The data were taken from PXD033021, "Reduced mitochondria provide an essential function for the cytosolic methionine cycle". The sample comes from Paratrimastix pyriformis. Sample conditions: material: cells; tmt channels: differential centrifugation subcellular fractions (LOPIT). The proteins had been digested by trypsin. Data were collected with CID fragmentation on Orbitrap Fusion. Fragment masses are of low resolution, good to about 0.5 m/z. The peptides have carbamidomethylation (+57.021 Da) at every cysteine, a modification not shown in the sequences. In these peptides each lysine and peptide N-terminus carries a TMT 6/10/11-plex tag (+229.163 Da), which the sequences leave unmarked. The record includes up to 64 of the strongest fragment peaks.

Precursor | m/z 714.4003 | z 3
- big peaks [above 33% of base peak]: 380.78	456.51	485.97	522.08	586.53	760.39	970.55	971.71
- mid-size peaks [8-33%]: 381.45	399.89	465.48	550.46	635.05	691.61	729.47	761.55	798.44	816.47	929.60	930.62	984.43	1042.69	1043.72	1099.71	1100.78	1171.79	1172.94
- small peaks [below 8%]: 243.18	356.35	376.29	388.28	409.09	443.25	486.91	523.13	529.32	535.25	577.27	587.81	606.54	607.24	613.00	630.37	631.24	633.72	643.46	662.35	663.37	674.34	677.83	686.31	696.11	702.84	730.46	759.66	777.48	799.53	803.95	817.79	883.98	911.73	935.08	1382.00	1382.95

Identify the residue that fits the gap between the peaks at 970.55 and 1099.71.
They sit 129.16 apart, and that matches glutamate (E) (residue mass 129.04).

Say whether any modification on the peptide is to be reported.
Yes. The peptide carries the following: oxidation on M15.

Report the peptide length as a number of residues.
19 residues long.

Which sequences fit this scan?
{"AISEVSLLEPLPGAM(+15.99)GGVR": "near certain"}

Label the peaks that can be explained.
y8(2+) 380.78 | y4 388.28 | b7(2+) 465.48 | y10(2+) 485.97 | b8(2+) 522.08 | y5 535.25 | y11(2+) 550.46 | b9(2+) 586.53 | b4 630.37 | b4 13C 631.24 | b10(2+) 635.05 | b11(2+) 691.61 | b5 729.47 | b5 13C 730.46 | b13-18(2+) 759.66 | y8 760.39 | y8 13C 761.55 | b6-18 798.44 | b6-18 13C 799.53 | b14(2+) 803.95 | b6 816.47 | b7 929.60 | b7 13C 930.62 | y10 970.55 | b18(2+) 984.43 | b8 1042.69 | y11 1099.71 | y11 13C 1100.78 | b9 1171.79 | b11 1382.00 | b11 13C 1382.95

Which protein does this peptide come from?
Ribosome production factor 1 (PAPYR_6219, A0ABQ8UI52), residues 309 to 327.

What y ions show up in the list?
y4, y5, y8, y10 and y11.